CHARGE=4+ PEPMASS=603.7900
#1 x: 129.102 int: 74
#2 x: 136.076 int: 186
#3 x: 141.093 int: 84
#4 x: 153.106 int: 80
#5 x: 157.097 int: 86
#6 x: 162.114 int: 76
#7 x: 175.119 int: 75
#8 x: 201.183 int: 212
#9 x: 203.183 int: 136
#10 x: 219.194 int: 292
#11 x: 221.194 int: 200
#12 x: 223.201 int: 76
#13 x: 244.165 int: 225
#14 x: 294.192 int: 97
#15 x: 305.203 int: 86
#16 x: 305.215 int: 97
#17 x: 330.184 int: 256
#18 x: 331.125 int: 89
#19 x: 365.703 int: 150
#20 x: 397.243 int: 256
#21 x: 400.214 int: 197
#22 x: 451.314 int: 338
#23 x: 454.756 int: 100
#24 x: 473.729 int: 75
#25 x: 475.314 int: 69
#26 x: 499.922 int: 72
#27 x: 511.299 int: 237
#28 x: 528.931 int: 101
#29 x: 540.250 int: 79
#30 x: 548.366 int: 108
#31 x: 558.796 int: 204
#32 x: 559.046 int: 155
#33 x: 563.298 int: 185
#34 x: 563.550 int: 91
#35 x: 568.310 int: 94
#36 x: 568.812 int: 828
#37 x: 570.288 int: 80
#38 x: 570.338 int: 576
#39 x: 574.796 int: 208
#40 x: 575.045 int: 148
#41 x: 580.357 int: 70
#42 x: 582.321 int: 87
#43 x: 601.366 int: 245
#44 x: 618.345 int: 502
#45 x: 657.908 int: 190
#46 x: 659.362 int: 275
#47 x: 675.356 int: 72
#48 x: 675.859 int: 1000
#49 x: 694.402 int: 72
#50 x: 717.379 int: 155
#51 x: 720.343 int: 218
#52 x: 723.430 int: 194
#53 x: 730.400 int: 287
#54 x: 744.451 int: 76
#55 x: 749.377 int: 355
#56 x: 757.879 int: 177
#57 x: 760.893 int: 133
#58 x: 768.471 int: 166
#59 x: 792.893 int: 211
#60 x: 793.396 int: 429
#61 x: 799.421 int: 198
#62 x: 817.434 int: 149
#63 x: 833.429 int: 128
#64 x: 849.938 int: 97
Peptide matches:
1) (itraq8)-GLS(ph)DASM(ox)DVDIDGK(itraq8)ER [confident]
Mods: an iTRAQ 8-plex tag on the N-terminus, phosphorylation on S3, oxidation on M7 and an iTRAQ 8-plex tag on K14; Chemical formula: C82[13C]14H163N26[15N]2O39PS; Explained intensity: 40%; Observed mass: 2411.131 Da; Residues whose order the peaks leave open: G1-L2, S3-A5, G13-E15
Ion assignments: 175.119 y1; 305.215 intact tag; 397.243 y4²⁺; 454.756 y5²⁺; 475.314 b2; 499.922 y10³⁺; 511.299 y6²⁺; 528.931 y11³⁺; 568.812 y7²⁺; 618.345 y8²⁺; 659.362 b4-H3PO4; 675.859 y9²⁺; 717.379 y10-CH4SO²⁺; 730.400 b5-H3PO4; 749.377 y10²⁺; 760.893 y11-CH4SO²⁺; 792.893 y11²⁺; 817.434 b6-H3PO4

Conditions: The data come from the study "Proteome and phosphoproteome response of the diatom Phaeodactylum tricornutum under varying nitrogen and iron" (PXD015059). Species of origin: Phaeodactylum tricornutum. Sample details: material: cells; fraction: fraction 1. These spectra were measured on LTQ Orbitrap Velos.